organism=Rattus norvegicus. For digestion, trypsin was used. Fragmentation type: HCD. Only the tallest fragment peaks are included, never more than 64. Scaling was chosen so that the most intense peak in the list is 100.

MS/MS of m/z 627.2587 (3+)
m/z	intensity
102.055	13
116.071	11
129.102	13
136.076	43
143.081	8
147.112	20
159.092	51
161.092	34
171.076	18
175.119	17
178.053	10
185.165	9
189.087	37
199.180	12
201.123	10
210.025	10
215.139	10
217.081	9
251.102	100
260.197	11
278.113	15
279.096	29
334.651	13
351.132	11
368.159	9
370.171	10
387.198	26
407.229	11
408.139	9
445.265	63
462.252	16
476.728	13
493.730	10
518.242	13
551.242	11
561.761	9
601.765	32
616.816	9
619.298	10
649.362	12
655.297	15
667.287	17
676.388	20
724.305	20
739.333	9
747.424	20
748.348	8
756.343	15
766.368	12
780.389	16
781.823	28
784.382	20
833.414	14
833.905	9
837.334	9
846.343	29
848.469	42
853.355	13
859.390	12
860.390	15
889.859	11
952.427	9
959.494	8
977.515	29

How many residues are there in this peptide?
It contains 16 residues.

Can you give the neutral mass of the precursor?
(m/z − 1.00728) × 3 = 1878.754 Da.

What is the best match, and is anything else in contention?
TSEDNMTDMVTHMPDR, probability 0.99

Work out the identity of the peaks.
189.09 b2, 161.09 a2, 601.77 y10^2, 846.34 y14^2, 781.82 y13^2, 387.20 y3, 724.31 y12^2, 171.08 b2-H2O, 175.12 y1, 667.29 y11^2, 655.30 y5, 756.34 y6, 102.06 imm E, 518.24 y4, 889.86 y15^2, 551.24 y9^2, 493.73 y8^2, 370.17 y3-NH3, 837.33 y14-H2O^2

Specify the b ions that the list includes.
b2.

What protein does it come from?
Rho GTPase activating protein 23 (Arhgap23, F1M2D4), residues 1094 to 1109.